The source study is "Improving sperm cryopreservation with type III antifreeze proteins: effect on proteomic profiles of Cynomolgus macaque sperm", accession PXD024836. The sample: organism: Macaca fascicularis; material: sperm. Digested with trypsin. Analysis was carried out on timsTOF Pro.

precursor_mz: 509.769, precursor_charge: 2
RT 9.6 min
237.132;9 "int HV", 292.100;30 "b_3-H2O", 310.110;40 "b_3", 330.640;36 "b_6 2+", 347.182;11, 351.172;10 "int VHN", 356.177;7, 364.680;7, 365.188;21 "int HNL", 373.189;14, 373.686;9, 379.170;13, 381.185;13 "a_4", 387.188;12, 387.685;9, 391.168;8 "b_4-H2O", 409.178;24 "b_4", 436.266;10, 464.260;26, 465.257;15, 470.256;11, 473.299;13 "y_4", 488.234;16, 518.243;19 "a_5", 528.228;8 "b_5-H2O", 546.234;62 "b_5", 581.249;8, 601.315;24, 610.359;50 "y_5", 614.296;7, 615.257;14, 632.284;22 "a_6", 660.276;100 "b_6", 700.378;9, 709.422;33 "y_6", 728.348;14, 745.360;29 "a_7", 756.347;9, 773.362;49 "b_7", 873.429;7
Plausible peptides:
* GDHVHNLVK (0.99)
Mods: none
Formula: C44H71N15O13
Calculated monoisotopic mass: 1017.5356 Da
Explained intensity: 69%
Cleavages seen: 5 of 8
Measured neutral mass: 1017.523 Da
Peptide ends: one end was not made by the enzyme